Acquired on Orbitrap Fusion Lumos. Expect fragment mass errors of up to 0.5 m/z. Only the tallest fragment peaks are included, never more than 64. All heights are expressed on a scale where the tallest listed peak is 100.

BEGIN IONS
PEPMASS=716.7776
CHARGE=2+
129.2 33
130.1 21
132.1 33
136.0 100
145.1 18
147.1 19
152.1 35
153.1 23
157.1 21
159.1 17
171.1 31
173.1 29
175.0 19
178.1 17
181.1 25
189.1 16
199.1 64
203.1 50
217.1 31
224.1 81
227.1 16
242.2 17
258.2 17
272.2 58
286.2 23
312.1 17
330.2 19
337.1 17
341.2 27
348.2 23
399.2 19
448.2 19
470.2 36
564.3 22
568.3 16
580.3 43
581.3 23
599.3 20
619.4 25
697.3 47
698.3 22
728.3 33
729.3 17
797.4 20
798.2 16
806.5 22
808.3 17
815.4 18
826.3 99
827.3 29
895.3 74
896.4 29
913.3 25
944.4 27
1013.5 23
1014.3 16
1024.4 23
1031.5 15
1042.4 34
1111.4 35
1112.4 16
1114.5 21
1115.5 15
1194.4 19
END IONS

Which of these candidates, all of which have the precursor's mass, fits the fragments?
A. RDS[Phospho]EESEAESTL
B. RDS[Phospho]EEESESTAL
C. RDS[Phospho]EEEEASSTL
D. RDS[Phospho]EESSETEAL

(B)
Counting the matched b and y ions gives 5 for A, 8 for B, 5 for C and 5 for D.

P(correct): 0.99
Ion assignments: b6 = 826.3 | b7-H2O = 895.3 | b2 = 272.2 | y2 = 203.1 | b5 = 697.3 | b4-H3PO4 = 470.2 | b9-H2O = 1111.4 | b8 = 1042.4 | y1 = 132.1 | a1 = 129.2 | b6-H3PO4 = 728.3 | b6 M+1 = 827.3 | b7-H2O M+1 = 896.4 | b8-H3PO4 = 944.4 | b3-H3PO4 = 341.2 | b7 = 913.3 | y3-H2O = 286.2 | b8-H2O = 1024.4 | b5 M+1 = 698.3 | b5-H3PO4 = 599.3 | b7-H3PO4 = 815.4 | b6-H3PO4 M+1 = 729.3 | b6-H2O = 808.3 | b9-H2O M+1 = 1112.4 | b4 = 568.3 | b9-H3PO4 = 1031.5